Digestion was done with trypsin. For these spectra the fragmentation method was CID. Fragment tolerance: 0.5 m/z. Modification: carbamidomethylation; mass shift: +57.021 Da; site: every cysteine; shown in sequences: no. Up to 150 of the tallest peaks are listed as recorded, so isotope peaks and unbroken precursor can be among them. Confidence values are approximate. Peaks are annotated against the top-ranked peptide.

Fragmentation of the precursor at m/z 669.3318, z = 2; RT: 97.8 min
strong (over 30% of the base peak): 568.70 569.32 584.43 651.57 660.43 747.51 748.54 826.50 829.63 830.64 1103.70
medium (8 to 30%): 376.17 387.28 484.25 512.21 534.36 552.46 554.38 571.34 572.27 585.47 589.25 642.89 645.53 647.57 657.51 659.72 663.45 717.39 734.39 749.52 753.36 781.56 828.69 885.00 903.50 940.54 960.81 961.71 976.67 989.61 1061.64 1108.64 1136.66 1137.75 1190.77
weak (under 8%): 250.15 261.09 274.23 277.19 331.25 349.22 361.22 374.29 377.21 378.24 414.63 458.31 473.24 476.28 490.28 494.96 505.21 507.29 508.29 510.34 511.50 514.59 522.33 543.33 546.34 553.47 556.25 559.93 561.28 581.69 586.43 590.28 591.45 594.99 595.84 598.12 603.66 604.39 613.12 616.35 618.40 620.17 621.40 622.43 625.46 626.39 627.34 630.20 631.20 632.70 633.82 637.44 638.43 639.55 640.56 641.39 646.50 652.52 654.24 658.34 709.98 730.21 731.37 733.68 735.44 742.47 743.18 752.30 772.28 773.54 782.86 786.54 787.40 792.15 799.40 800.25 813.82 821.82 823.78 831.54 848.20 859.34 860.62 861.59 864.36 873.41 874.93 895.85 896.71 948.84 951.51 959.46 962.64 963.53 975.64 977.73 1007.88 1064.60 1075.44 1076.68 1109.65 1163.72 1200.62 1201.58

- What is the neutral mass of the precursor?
  From (m/z − 1.00728) × 2 we get 1336.649 Da.

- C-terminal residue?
  R (arginine).

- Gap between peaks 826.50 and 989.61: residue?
  Between the peaks lies a gap of 163.11, matching tyrosine (Y), for which the residue mass is 163.06.

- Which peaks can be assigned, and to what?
  y2 (274.23); y3 (387.28); y4 (534.36); y5 (663.45); y6 (826.50); y7 (989.61); y8 (1103.70); y8(2+) (552.46); y9 (1190.77); b3 (349.22); b4 (512.21); b7 (951.51); b8 (1064.60); b3-H2O (331.25); a4 (484.25); p-H2O(2+) (660.43)

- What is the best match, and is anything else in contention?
  #1 FSNYYEFLVR (prob. 99%)

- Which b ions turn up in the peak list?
  b3, b4, b7 and b8.